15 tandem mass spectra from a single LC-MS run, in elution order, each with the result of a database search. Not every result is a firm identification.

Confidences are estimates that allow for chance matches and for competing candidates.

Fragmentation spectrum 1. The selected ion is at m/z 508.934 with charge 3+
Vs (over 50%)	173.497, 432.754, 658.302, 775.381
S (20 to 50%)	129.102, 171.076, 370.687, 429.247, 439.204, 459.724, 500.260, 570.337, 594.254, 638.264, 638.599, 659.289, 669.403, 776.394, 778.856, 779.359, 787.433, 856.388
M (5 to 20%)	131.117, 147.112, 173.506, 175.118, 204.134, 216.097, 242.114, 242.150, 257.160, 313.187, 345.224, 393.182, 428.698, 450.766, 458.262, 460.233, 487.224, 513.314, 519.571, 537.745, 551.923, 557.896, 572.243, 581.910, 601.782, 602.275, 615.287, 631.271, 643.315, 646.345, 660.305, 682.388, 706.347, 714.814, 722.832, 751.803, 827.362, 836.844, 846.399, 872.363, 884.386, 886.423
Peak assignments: 175.118: y1, 257.160: y5^2, 345.224: y3, 393.182: b8^2, 428.698: b9^2, 487.224: b5, 513.314: y5, 570.337: y6, 615.287: b6, 669.403: y7, 856.388: b9
Best candidate: DGRTGQP(+15.99)GAVGPAGIR 70%

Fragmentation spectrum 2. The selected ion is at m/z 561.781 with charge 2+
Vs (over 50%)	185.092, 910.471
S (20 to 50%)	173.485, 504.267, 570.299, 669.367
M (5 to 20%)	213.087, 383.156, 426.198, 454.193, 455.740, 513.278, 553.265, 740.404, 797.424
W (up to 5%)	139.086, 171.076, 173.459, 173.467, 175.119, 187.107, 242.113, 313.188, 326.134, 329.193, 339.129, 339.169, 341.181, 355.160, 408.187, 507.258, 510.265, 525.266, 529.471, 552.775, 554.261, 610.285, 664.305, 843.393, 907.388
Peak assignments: none made
Best candidate: no confident match

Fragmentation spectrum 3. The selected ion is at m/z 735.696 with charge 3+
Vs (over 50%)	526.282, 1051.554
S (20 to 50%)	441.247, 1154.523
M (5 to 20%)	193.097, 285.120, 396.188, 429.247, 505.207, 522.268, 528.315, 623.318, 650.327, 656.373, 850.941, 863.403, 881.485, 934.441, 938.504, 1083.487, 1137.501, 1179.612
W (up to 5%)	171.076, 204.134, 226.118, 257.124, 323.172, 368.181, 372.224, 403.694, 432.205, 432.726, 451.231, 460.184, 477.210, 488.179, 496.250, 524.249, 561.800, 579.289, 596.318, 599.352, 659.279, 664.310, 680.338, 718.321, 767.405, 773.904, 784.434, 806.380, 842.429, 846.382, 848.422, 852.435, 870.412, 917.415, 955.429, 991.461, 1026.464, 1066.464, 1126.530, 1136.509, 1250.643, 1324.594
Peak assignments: 171.076: int. P(+15.99)G, 193.097: a2, 204.134: y2, 226.118: int. PQ, 257.124: int. QGA, 285.120: int. P(+15.99)GN, 323.172: int. PGPA, 372.224: y4, 396.188: int. P(+15.99)GPQ, 429.247: y5, 441.247: y10^2, 451.231: int. PGPAGA, 477.210: a5, 488.179: b5-NH3, 505.207: b5, 524.249: int. P(+15.99)GPQGA, 526.282: y12^2, 528.315: y6, 561.800: y13^2, 599.352: y7, 656.373: y8, 659.279: b7, 767.405: y9-NH3, 773.904: y19^2, 784.434: y9, 842.429: y21-NH3^2, 850.941: y21^2, 881.485: y10, 938.504: y11, 955.429: b11, 1026.464: b12, 1051.554: y12, 1066.464: b13-NH3, 1083.487: b13, 1126.530: a14, 1136.509: b14-H2O, 1137.501: b14-NH3, 1154.523: b14, 1179.612: y14, 1250.643: y15, 1324.594: b16
Best candidate: GYP(+15.99)GNPGPAGAAGAP(+15.99)GPQGAVGPAGK 70%

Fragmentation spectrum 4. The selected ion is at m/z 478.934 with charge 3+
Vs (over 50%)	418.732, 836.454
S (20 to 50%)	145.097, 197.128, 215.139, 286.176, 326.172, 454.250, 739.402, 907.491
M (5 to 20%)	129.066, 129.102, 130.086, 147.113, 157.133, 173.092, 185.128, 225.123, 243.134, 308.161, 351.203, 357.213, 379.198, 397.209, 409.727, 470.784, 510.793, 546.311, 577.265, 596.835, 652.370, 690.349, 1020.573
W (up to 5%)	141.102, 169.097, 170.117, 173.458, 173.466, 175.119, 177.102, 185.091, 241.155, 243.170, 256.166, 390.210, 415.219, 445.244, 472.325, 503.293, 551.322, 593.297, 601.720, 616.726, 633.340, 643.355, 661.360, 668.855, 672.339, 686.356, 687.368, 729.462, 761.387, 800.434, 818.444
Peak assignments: 129.102: y1-H2O, 130.086: y1-NH3, 141.102: int. AP-CO, 145.097: int. TA-CO, 147.113: y1, 157.133: int. AL-CO, 169.097: int. AP, 173.092: int. TA, 185.091: int. PS, 185.128: int. AL, 215.139: a2, 225.123: b2-H2O, 243.134: b2, 243.170: y2-NH3, 256.166: int. ALA, 286.176: int. ITA, 326.172: b3-H2O, 357.213: int. TALA, 397.209: b4-H2O, 409.727: y7-H2O^2, 415.219: b4, 418.732: y7^2, 445.244: y8-H2O^2, 454.250: y8^2, 510.793: y9^2, 546.311: y10^2, 551.322: y4, 577.265: int. PSTM(+31.99)K, 596.835: y11^2, 652.370: y5, 690.349: int. PSTM(+31.99)KI, 739.402: y6, 818.444: y7-H2O, 836.454: y7, 907.491: y8, 1020.573: y9
Best candidate: EITALAPSTM(+31.99)KIK 75%; or ELTALAPSTM(+31.99)KIK 15%
These differ only by I and L, which have the same mass.

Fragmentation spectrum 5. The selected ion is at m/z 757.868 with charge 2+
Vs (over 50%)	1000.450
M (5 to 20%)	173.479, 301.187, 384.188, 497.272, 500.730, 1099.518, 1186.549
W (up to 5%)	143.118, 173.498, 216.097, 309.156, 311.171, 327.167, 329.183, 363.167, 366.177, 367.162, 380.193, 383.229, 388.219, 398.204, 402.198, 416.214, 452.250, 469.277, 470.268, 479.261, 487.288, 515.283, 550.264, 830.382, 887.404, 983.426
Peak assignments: 216.097: b3, 301.187: a4, 311.171: b4-H2O, 329.183: b4, 388.219: a5, 398.204: b5-H2O, 416.214: b5, 487.288: a6, 497.272: b6-H2O, 500.730: y10^2, 515.283: b6, 550.264: y11^2, 830.382: y8, 887.404: y9, 983.426: y10-NH3, 1000.450: y10, 1099.518: y11, 1186.549: y12
Best candidate: SAGISVP(+15.99)GPM(+15.99)GPSGP(+15.99)R 20%; or SAGISVP(+15.99)GPM(+15.99)GP(+15.99)SGPR 20%; or SAGISVP(+15.99)GP(+15.99)M(+15.99)GPSGPR 15%; or SAGISVP(+15.99)GPMGP(+15.99)SGP(+15.99)R 5%
Positional isomers that this scan does not fully resolve.

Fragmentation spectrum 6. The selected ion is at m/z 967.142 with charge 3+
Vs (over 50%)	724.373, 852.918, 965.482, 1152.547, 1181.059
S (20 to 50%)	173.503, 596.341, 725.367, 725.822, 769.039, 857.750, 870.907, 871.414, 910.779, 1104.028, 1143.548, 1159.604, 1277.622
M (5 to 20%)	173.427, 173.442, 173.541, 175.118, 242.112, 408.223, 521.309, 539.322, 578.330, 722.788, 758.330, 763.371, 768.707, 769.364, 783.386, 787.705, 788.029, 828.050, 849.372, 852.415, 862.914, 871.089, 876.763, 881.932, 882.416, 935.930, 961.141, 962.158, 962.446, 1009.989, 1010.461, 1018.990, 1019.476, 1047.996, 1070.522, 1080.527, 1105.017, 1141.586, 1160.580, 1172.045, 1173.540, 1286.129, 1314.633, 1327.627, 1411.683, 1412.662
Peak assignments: 175.118: y1, 242.112: int. GAP(+15.99), 408.223: b5-H2O, 521.309: b6-H2O, 539.322: b6, 578.330: b7-H2O, 596.341: b7, 724.373: y8-H2O, 725.367: y8-NH3, 870.907: y19^2, 871.414: b20-NH3^2, 876.763: y30^3, 961.141: precursor-H2O^3, 965.482: y11-H2O, 1009.989: y23-H2O^2, 1010.461: y23-NH3^2, 1018.990: y23^2, 1070.522: b25-H2O^2, 1104.028: y25^2, 1141.586: b14-H2O, 1143.548: y26-H2O^2, 1152.547: y26^2, 1159.604: b14, 1172.045: y27-H2O^2, 1181.059: y27^2, 1277.622: y29-NH3^2, 1286.129: y29^2, 1314.633: y30^2, 1327.627: y15
Best candidate: GLTGPIGPP(+15.99)GPAGAP(+15.99)GDKGETGPSGP(+15.99)AGPTGAR 15%; or GLTGPIGPP(+15.99)GPAGAP(+15.99)GDKGETGPSGPAGP(+15.99)TGAR 15%; or GLTGPIGPP(+15.99)GPAGAP(+15.99)GDKGETGP(+15.99)SGPAGPTGAR 10%
Positional isomers that this scan does not fully resolve.

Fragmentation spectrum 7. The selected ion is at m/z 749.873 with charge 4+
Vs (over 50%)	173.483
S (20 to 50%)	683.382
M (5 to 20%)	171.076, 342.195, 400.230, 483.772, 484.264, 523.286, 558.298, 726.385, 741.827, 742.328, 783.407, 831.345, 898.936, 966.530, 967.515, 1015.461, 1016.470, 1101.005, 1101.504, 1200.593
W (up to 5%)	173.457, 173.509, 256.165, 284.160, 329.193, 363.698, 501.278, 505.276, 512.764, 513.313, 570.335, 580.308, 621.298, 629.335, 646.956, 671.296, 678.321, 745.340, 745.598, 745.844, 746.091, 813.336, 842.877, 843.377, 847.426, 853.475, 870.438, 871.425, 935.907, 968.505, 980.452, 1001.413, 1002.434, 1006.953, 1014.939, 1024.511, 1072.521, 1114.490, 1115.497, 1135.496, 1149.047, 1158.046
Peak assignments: 284.160: int. P(+15.99)GL, 329.193: y3, 342.195: y7^2, 400.230: y4, 483.772: y10^2, 505.276: b6-H2O, 513.313: y5, 523.286: b6, 570.335: y6, 580.308: b7, 683.382: y7, 847.426: b10, 966.530: y10, 980.452: b22^2, 1101.005: b25^2, 1101.504: b25^2 isotope
Best candidate: GPTGPIGPP(+15.99)GP(+15.99)AGQP(+15.99)GDKGESGAP(+15.99)GLP(+15.99)GIAGPR 25%; or GPTGPIGP(+15.99)P(+15.99)GPAGQP(+15.99)GDKGESGAP(+15.99)GLP(+15.99)GIAGPR 5%
Positional isomers that this scan does not fully resolve.

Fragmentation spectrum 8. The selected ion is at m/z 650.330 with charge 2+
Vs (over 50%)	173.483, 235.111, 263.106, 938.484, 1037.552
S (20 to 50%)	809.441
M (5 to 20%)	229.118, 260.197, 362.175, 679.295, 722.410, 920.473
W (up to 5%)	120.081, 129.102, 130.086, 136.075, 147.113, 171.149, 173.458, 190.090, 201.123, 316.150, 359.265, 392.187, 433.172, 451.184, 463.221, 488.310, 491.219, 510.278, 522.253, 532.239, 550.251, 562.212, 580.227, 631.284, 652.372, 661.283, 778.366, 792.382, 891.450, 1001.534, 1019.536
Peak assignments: 129.102: y1-H2O, 130.086: y1-NH3, 136.075: imm. Y, 147.113: y1, 201.123: int. VE-CO, 229.118: int. VE, 235.111: a2, 260.197: y2, 263.106: b2, 316.150: int. VES, 359.265: y3, 362.175: b3, 451.184: int. ESAY, 463.221: a4, 488.310: y4, 491.219: b4, 510.278: y9-H2O^2, 722.410: y6, 809.441: y7, 920.473: y8-H2O, 938.484: y8, 1019.536: y9-H2O, 1037.552: y9
Best candidate: M(+31.99)VVESAYEVIK 85%
Bond coverage: 8 of 10

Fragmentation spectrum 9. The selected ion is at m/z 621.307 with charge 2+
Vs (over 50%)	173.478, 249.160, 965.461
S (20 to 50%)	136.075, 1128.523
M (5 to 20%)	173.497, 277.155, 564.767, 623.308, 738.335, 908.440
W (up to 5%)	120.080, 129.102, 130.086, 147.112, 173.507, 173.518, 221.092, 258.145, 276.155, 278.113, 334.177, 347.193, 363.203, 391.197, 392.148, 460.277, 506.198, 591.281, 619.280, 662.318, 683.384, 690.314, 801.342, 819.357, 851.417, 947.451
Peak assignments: 129.102: y1-H2O, 130.086: y1-NH3, 136.075: imm. Y, 147.112: y1, 221.092: int. YG, 249.160: a2, 258.145: y2-H2O, 276.155: y2, 277.155: b2, 278.113: int. YGG, 334.177: b3, 347.193: y3, 363.203: a4, 391.197: b4, 392.148: int. LDM(+31.99), 460.277: y4, 564.767: y10^2, 623.308: y5, 738.335: y6, 851.417: y7, 908.440: y8, 947.451: y9-H2O, 965.461: y9, 1128.523: y10
Best candidate: IYGGLDM(+31.99)LAEK 90%
Bond coverage: 10 of 10

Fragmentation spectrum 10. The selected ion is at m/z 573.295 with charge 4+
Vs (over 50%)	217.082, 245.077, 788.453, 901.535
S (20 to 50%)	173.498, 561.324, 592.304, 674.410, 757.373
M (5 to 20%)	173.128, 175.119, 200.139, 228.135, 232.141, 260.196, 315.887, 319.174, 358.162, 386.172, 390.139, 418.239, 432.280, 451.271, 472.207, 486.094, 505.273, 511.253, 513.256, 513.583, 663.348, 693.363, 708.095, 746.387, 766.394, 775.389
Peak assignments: 175.119: y1, 232.141: y2, 319.174: y3, 418.239: y4, 505.273: y5, 592.304: y6, 663.348: y7, 757.373: b13^2
Best candidate: KQADLEKEELAEELASSVSGR via the M+1 peak 90%
Bond coverage: 8 of 20

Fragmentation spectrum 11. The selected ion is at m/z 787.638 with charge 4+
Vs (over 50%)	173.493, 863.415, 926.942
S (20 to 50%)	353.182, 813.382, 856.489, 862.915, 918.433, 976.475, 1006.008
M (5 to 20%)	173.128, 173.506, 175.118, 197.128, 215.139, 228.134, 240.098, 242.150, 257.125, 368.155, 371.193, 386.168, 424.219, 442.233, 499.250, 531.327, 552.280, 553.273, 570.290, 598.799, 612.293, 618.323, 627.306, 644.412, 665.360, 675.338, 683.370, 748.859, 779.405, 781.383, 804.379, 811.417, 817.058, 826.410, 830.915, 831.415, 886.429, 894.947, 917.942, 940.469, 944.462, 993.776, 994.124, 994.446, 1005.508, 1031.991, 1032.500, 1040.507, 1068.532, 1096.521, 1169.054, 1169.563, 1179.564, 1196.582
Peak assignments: 175.118: y1, 215.139: a2, 228.134: int. QV, 242.150: int. LQ, 257.125: int. QQ, 353.182: b3-H2O, 368.155: int. QEQ-H2O, 371.193: b3, 386.168: int. QEQ, 424.219: b4-H2O, 442.233: b4, 499.250: int. QLQE, 531.327: y5, 552.280: b5-H2O, 553.273: b5-NH3, 570.290: b5, 644.412: y6, 665.360: b6-H2O, 675.338: y12^2, 683.370: b6, 748.859: y13^2, 781.383: y14-CH4SO^2, 804.379: y14-H2O^2, 811.417: b7, 813.382: y14^2, 830.915: y15-CH4SO^2, 831.415: y15-CH4SO^2 isotope, 856.489: y8, 862.915: y15^2, 863.415: y15^2 isotope, 894.947: y16-CH4SO^2, 917.942: y16-H2O^2, 918.433: y16-NH3^2, 926.942: y16^2, 940.469: b8, 976.475: y17^2, 1031.991: y18-NH3^2, 1032.500: y18-NH3^2 isotope, 1040.507: y18^2, 1068.532: b9, 1169.054: y20^2, 1169.563: y20^2 isotope, 1179.564: b10-NH3, 1196.582: b10
Best candidate: ELQAQLQEQQVQVEM(+15.99)DM(+31.99)SKPDLTAALR 85%
Bond coverage: 17 of 26

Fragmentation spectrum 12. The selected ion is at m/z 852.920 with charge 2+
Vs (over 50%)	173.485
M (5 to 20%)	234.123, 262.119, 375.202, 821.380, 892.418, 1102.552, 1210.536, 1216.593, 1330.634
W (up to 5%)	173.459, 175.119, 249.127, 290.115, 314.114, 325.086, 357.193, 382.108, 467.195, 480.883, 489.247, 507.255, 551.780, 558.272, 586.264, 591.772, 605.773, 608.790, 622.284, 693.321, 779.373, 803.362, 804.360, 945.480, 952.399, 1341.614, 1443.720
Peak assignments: 234.123: a2, 262.119: b2, 290.115: int. W(+31.99)A, 357.193: b3-H2O, 375.202: b3, 489.247: b4, 507.255: y4, 551.780: y10^2, 586.264: b5-NH3, 622.284: y5, 693.321: y6, 803.362: y7-H2O, 804.360: y7-NH3, 821.380: y7, 892.418: y8, 1102.552: y10, 1216.593: y11, 1330.634: y12, 1443.720: y13
Best candidate: NFINNPLAQADW(+31.99)AAK 85%
Bond coverage: 9 of 14

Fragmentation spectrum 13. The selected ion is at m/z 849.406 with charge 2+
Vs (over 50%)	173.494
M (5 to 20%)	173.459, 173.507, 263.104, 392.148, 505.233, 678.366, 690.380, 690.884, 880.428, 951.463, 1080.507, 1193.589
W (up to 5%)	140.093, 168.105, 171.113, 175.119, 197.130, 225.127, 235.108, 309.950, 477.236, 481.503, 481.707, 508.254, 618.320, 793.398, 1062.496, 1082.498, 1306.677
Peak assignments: 171.113: int. GI, 175.119: y1, 235.108: a2, 263.104: b2, 392.148: b3, 477.236: a4, 505.233: b4, 508.254: y4, 618.320: b5, 678.366: y6, 793.398: y7, 880.428: y8, 951.463: y9, 1062.496: y10-H2O, 1080.507: y10, 1193.589: y11, 1306.677: y12
Best candidate: FDEILEASDGIM(+31.99)VAR 85%
Bond coverage: 10 of 14

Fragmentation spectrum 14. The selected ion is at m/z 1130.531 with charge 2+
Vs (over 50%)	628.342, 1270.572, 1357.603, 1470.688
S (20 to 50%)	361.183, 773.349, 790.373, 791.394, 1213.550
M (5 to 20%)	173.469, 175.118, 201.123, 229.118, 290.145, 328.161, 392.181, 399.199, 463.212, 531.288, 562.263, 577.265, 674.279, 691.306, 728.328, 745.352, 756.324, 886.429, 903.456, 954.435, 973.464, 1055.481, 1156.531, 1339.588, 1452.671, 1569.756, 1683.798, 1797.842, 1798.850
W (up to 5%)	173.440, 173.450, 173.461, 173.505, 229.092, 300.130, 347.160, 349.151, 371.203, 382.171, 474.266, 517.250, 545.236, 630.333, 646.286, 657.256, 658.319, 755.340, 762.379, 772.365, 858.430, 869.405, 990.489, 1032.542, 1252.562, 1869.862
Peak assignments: 175.118: y1, 201.123: a2, 229.092: int. NN, 229.118: b2, 290.145: y2, 300.130: int. ANN, 328.161: int. NNV, 349.151: int. YAN, 361.183: y3, 392.181: b3, 399.199: int. ANNV, 474.266: y4, 531.288: y5, 577.265: b5, 628.342: y6, 674.279: b6-NH3, 691.306: b6, 762.379: a7, 772.365: b7-H2O, 773.349: b7-NH3, 790.373: b7, 886.429: b8-NH3, 903.456: b8, 954.435: y8, 973.464: b9-NH3, 990.489: b9, 1055.481: y9, 1156.531: y10, 1213.550: y11, 1252.562: y12-H2O, 1270.572: y12, 1339.588: y13-H2O, 1357.603: y13, 1452.671: y14-H2O, 1470.688: y14, 1569.756: y15, 1683.798: y16, 1797.842: y17, 1798.850: y17 isotope
Best candidate: DLYANNVLSGGTTM(+31.99)YPGIADR 90%
Bond coverage: 18 of 20

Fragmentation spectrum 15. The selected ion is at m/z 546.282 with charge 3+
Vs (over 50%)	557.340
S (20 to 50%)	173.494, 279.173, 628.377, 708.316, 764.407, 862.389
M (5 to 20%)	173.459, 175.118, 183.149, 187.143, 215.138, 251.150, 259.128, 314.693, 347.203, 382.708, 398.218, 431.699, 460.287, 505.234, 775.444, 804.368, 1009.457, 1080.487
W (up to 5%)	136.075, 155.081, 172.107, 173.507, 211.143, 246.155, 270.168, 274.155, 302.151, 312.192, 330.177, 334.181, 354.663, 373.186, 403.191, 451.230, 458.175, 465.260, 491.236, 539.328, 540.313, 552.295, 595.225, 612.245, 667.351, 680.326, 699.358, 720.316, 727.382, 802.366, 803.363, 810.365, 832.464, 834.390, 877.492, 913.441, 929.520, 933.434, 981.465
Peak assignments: 155.081: int. PG, 175.118: y1, 183.149: int. PL-CO, 187.143: int. LT-CO, 211.143: int. PL, 215.138: int. LT, 246.155: y2, 251.150: b2, 270.168: y5-H2O^2, 279.173: y5^2, 302.151: int. PGF, 312.192: int. PLT, 314.693: y6^2, 330.177: y3-NH3, 347.203: y3, 354.663: b5^2, 373.186: int. PGFA, 398.218: b3, 403.191: b6^2, 431.699: b7^2, 458.175: int. FFM(+31.99), 460.287: y4, 465.260: y9^2, 505.234: b8^2, 539.328: y5-H2O, 540.313: y5-NH3, 557.340: y5, 628.377: y6, 680.326: a5, 708.316: b5, 775.444: y7, 832.464: y8, 834.390: a7, 862.389: b7, 929.520: y9, 981.465: a8, 1009.457: b8, 1080.487: b9
Best candidate: LHFFM(+31.99)PGFAPLTAR 90%
Bond coverage: 11 of 13

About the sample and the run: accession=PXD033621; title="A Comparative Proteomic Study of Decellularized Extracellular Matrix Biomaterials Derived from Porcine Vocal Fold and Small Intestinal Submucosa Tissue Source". The specimen is from Sus scrofa. Sample details: material: small intestinal submucosa; treatment: decellularized (commercial). Proteins were digested with trypsin. MS/MS acquired on Orbitrap Fusion.